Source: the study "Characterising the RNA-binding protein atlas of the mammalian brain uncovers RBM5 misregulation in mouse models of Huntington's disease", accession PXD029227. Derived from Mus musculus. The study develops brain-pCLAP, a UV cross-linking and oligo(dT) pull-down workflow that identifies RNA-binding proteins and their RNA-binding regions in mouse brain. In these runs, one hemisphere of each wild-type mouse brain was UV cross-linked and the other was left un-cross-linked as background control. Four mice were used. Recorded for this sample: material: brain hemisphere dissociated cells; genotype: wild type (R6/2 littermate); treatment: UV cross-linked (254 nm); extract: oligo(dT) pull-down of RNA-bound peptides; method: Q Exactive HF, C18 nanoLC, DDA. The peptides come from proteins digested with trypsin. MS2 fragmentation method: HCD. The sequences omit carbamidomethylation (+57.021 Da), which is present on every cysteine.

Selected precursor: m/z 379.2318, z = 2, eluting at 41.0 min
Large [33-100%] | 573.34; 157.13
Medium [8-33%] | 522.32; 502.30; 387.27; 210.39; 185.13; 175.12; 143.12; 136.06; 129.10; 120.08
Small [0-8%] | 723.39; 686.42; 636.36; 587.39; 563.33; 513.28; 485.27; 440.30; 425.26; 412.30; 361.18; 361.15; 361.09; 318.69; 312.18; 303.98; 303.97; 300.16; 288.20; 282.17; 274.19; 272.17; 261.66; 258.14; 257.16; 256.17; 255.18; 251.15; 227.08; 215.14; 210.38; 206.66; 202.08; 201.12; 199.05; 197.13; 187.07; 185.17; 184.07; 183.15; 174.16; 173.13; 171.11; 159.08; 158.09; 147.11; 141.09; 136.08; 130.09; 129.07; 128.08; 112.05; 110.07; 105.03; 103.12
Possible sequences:
- ALADLVR 99%
PTMs: none | Monoisotopic mass: 756.4494 Da | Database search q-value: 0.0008 | Source protein: Coiled-coil domain-containing protein 177 (Ccdc177, Q3UHB8) | Protein positions: 111-117 | Protein's organism: Mus musculus | Residues the ladder does not order: none
Matched peaks: 157.13 is a2 | 158.09 is y1-NH3 | 159.08 is int. AD-CO | 175.12 is y1 | 185.13 is b2 | 187.07 is int. AD | 256.17 is b3 | 257.16 is y2-NH3 | 274.19 is y2 | 300.16 is int. LAD | 387.27 is y3 | 485.27 is y4-NH3 | 502.30 is y4 | 573.34 is y5 | 686.42 is y6